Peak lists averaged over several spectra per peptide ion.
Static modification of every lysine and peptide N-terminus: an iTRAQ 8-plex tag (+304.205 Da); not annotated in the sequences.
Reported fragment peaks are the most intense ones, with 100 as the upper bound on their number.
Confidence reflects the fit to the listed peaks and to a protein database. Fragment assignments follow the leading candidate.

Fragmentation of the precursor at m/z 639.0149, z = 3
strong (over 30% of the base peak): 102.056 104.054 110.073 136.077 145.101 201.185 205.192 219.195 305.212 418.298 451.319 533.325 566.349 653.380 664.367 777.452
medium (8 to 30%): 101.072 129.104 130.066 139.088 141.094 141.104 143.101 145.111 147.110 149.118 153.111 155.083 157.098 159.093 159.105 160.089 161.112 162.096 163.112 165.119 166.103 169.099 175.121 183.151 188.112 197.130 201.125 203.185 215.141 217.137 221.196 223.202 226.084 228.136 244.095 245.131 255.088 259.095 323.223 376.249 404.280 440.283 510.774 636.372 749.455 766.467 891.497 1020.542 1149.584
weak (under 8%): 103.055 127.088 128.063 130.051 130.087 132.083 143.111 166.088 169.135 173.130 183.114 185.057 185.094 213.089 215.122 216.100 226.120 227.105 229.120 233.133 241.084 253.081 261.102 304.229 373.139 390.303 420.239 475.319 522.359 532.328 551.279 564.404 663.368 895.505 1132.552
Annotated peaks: 451.319 = y1 | 566.349 = y2 | 653.380 = y3 | 766.467 = y4 | 895.505 = y5 | 418.298 = b1 | 533.325 = b2 | 664.367 = b3 | 777.452 = b4 | 891.497 = b5 | 1020.542 = b6 | 1149.584 = b7 | 1132.552 = b7-17 | 390.303 = a1 | 636.372 = a3 | 749.455 = a4 | 373.139 = NEE internal | 102.056 = Imm-E | 104.054 = Imm-M | 305.212 = intact tag
Likeliest peptide: LDMLNEELSDK [0.99]
Molecular formula: C68[13C]14H139N19[15N]2O28S
Monoisotopic mass: 1914.0230 Da
Intensity explained: 35%
Backbone bonds with an ion: 10 of 10
Species: Escherichia coli
Residues the ladder does not order: none

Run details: Origin (species): Escherichia coli. Fragmentation | HCD.